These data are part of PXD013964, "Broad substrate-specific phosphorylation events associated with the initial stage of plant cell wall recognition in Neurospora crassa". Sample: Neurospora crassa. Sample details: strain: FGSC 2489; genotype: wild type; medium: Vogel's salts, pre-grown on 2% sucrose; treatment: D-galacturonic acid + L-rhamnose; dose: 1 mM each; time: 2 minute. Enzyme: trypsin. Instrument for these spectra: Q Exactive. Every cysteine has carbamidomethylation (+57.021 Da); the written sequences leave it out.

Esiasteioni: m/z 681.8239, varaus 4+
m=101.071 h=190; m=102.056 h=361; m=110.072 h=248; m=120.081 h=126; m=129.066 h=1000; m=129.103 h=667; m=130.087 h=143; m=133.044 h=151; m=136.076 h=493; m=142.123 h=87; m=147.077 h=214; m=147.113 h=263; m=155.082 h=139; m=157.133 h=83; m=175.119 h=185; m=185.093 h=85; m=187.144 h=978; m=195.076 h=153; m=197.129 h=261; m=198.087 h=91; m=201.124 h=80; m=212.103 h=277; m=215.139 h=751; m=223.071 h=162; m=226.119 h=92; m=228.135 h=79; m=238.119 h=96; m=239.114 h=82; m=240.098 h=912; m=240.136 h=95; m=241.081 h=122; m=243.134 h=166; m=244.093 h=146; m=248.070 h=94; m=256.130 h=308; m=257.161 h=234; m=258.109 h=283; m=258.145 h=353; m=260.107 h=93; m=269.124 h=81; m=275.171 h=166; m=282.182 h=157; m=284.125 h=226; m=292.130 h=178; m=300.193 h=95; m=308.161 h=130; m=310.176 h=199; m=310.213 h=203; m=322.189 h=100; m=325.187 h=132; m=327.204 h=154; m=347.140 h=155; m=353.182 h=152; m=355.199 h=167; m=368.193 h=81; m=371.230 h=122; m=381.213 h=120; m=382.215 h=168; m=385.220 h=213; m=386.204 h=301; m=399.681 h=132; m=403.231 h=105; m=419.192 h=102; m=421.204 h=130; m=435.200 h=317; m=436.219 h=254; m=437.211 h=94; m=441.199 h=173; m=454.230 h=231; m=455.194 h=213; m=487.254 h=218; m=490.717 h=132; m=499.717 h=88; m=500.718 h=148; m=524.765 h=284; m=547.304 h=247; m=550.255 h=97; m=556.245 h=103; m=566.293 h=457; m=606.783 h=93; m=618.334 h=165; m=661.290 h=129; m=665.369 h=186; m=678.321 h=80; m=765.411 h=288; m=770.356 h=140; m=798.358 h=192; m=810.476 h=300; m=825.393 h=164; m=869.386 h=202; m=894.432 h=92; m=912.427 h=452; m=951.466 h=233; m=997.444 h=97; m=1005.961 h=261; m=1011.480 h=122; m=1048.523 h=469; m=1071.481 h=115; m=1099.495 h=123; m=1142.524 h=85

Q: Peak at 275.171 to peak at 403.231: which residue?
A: Gap of 128.060 observed, consistent with residue mass 128.059 for glutamine (Q).

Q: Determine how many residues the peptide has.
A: The peptide has 22 residues.

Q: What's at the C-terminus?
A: Lysine, K.

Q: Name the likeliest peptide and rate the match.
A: EQLTLEPYERDHAMVSCVYQQK
Confidence: confident, 99%

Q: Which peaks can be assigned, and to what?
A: 101.071 is imm. Q | 102.056 is a1 | 110.072 is imm. H | 129.103 is y1-H2O | 130.087 is y1-NH3 | 133.044 is imm. C(cam) | 136.076 is imm. Y | 147.113 is y1 | 240.098 is b2-H2O | 241.081 is b2-NH3 | 257.161 is y2-H2O | 258.109 is b2 | 258.145 is y2-NH3 | 275.171 is y2 | 347.140 is VSC internal | 353.182 is b3-H2O | 385.220 is y3-H2O | 386.204 is y3-NH3 | 403.231 is y3 | 454.230 is b4-H2O | 566.293 is y4 | 661.290 is PYERD internal | 665.369 is y5 | 798.358 is PYERDH internal | 825.393 is y6 | 912.427 is y7 | 997.444 is y16-NH3 2+ | 1005.961 is y16 2+ | 1071.481 is b18-NH3 2+ | 1142.524 is y9

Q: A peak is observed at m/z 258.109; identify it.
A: m/z 258.109 is assigned as b2, that is, the first 2 residues (EQ), charge 1+.

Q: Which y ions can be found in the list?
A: y1, y2, y3, y4, y5, y6, y7, y9 and y16.

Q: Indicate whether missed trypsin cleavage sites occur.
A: The missed-cleavage count is 1, with no cut after R10.

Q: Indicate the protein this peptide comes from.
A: rRNA 2'-O-methyltransferase fibrillarin (nop-1, Q9HE26), residues 297 to 318.